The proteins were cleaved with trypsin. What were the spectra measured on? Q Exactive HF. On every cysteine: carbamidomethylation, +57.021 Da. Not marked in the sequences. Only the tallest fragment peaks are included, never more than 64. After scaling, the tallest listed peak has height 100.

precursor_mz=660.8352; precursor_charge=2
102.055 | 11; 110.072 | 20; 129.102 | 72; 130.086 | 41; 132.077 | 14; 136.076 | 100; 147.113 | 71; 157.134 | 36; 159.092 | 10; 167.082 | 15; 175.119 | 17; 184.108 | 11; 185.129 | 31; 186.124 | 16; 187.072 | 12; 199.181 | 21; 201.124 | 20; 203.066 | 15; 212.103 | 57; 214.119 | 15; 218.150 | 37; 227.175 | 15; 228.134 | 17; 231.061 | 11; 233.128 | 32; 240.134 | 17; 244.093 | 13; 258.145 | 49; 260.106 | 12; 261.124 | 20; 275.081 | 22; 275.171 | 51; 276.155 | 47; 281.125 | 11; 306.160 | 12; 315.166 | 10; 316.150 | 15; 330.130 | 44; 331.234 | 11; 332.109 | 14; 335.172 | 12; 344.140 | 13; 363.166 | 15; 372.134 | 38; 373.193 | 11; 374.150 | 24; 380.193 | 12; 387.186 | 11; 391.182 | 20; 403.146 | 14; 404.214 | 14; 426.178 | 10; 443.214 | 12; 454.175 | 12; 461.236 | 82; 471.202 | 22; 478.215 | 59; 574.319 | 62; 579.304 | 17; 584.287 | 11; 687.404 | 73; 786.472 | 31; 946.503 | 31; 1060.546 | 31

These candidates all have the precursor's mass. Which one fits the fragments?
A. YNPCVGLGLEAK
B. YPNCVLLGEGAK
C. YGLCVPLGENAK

Final answer: B, YPNCVLLGEGAK.

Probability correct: 0.99
Fragment ions:
147.113 → y(1)
218.150 → y(2)
275.171 → y(3)
404.214 → y(4)
461.236 → y(5)
574.319 → y(6)
687.404 → y(7)
786.472 → y(8)
946.503 → y(9)
1060.546 → y(10)
579.304 → y(11)^2
261.124 → b(2)
129.102 → y(1)-H2O
130.086 → y(1)-NH3
201.124 → y(2)-NH3
258.145 → y(3)-NH3
387.186 → y(4)-NH3
233.128 → a(2)
184.108 → internal-PN-CO
187.072 → internal-GE
199.181 → internal-LL-CO
212.103 → internal-PN
227.175 → internal-LL
244.093 → internal-GEG
260.106 → internal-CV
275.081 → internal-NC
372.134 → internal-PNC
373.193 → internal-CVL
374.150 → internal-NCV
471.202 → internal-PNCV
584.287 → internal-PNCVL
102.055 → imm. E
136.076 → imm. Y